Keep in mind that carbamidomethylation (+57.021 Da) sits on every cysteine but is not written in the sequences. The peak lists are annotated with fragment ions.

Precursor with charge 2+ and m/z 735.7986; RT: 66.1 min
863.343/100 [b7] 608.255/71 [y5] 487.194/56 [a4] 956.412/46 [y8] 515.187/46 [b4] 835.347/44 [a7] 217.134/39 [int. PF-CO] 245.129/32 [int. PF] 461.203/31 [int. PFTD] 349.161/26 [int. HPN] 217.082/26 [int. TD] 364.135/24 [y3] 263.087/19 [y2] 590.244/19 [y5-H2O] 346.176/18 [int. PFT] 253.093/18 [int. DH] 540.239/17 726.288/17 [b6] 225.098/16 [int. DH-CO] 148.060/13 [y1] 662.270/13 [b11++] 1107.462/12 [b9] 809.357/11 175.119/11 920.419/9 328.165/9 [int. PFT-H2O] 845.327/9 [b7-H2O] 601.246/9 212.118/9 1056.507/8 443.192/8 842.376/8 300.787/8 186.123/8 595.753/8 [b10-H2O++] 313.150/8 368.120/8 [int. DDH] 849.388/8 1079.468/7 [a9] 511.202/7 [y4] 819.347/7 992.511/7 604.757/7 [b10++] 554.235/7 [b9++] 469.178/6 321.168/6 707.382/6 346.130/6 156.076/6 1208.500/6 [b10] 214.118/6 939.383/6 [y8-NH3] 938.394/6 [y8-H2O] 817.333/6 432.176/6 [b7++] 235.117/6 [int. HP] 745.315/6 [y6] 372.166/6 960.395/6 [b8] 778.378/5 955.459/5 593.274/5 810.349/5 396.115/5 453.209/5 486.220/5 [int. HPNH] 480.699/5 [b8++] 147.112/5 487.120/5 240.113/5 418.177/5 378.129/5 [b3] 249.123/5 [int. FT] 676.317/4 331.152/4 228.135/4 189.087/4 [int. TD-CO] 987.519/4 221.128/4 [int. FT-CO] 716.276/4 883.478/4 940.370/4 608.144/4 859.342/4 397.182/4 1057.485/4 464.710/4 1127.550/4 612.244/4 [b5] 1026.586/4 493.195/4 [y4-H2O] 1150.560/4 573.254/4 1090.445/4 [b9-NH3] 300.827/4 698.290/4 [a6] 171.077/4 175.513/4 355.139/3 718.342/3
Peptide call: FDDHPNHPFTDE
Confidence: 0.99
Mass error: -1.4 ppm
Explained intensity: 72%
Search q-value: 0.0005
Protein: 3-alpha-hydroxysteroid dehydrogenase (Akr1c9, P23457)
Protein positions: 311-322
Termini: one end was not made by the enzyme

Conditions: The analysed material came from Rattus norvegicus. Recorded for this sample: strain: Sprague-Dawley; material: liver; treatment: disulfiram; dose: 100 mg/kg body weight; medium: standard diet; time: 12 weeks. The enzyme used for digestion was trypsin. Instrument: Q Exactive (fragmentation by HCD).